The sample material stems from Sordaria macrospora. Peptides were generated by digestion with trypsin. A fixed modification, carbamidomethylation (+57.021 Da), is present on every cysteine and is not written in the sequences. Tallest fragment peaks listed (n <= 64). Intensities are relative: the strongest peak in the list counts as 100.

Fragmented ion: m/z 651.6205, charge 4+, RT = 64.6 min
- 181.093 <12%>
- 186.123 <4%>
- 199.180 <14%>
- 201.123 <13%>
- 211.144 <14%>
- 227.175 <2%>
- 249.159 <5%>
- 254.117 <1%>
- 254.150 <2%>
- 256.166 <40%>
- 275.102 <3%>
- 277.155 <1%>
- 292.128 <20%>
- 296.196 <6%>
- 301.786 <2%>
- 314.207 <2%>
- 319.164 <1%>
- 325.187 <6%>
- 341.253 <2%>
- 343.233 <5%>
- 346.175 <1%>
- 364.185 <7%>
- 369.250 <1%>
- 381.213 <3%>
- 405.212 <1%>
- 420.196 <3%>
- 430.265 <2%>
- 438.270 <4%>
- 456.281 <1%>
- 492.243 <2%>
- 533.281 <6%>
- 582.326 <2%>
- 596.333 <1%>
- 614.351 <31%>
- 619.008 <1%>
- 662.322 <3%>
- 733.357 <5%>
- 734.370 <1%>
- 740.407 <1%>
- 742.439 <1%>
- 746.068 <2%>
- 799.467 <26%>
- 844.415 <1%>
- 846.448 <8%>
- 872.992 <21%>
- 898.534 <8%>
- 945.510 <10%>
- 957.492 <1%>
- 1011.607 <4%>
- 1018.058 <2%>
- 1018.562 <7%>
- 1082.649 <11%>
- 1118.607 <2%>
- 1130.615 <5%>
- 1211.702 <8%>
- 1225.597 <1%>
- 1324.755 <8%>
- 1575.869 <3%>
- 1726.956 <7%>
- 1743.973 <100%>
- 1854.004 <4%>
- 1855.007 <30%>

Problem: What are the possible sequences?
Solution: AALISLYQPANHLEALVGKPSSPVK
Est. probability: 0.99

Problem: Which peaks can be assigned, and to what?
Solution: [(186.12, "int. GK"), (199.18, "int. LI-CO"), (201.12, "int. IS"), (227.18, "int. LI"), (249.16, "int. LY-CO"), (256.17, "b3"), (277.16, "int. LY"), (292.13, "int. YQ"), (296.20, "int. LIS-H2O"), (314.21, "int. LIS"), (341.25, "a4"), (343.23, "y3"), (346.18, "int. SLY-H2O"), (364.19, "int. SLY"), (369.25, "b4"), (405.21, "int. LYQ"), (420.20, "int. PANH"), (430.27, "y4"), (438.27, "b5-H2O"), (456.28, "b5"), (492.24, "int. SLYQ"), (533.28, "int. PANHL"), (596.33, "y6-H2O"), (614.35, "y6"), (662.32, "int. PANHLE"), (742.44, "y7"), (799.47, "y8"), (898.53, "y9"), (1011.61, "y10"), (1018.06, "y19^2+"), (1082.65, "y11"), (1211.70, "y12"), (1575.87, "y15"), (1726.96, "y17-NH3"), (1743.97, "y17"), (1854.00, "y18-H2O"), (1855.01, "y18-NH3")]

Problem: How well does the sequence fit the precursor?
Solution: The theoretical value, m/z 651.6193, yields a relative error of +1.8 ppm.